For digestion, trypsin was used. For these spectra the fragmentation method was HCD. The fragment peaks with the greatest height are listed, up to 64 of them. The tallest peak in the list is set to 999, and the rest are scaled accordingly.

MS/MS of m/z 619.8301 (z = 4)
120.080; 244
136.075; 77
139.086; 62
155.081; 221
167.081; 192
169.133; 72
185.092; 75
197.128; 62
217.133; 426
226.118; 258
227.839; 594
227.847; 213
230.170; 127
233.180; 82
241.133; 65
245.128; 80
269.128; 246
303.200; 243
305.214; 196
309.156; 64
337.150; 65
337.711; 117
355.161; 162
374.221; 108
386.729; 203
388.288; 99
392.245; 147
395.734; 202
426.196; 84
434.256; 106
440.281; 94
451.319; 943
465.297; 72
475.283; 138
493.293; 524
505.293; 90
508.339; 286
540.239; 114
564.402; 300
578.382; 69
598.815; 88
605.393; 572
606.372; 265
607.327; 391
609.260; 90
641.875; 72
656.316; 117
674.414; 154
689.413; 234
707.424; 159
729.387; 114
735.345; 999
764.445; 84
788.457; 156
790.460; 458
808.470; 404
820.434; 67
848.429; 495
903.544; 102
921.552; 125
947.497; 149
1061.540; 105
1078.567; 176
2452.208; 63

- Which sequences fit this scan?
  1) [+304.2071]-STLTTLPFPGAEANS[+79.9663]PGK[+304.2071] 99%

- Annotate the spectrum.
  120.08 (imm F), 155.08 (internal-PG), 217.13 (internal-PF-CO), 226.12 (internal-PGA), 245.13 (internal-PF), 303.20 (y3 2+), 305.21 (whole tag), 337.71 (y4-H3PO4 2+), 355.16 (internal-PGAE), 392.25 (b1), 426.20 (internal-PGAEA), 451.32 (y1), 465.30 (a2), 475.28 (b2-H2O), 493.29 (b2), 508.34 (y2), 540.24 (internal-PGAEAN), 578.38 (a3), 605.39 (y3), 606.37 (b3), 607.33 (y10-H3PO4 2+), 656.32 (y10 2+), 674.41 (y4-H3PO4), 689.41 (b4-H2O), 707.42 (b4), 729.39 (y12-H3PO4 2+), 788.46 (y5-H3PO4), 790.46 (b5-H2O), 808.47 (b5), 903.54 (b6-H2O), 921.55 (b6)

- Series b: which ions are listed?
  b1, b2, b3, b4, b5 and b6.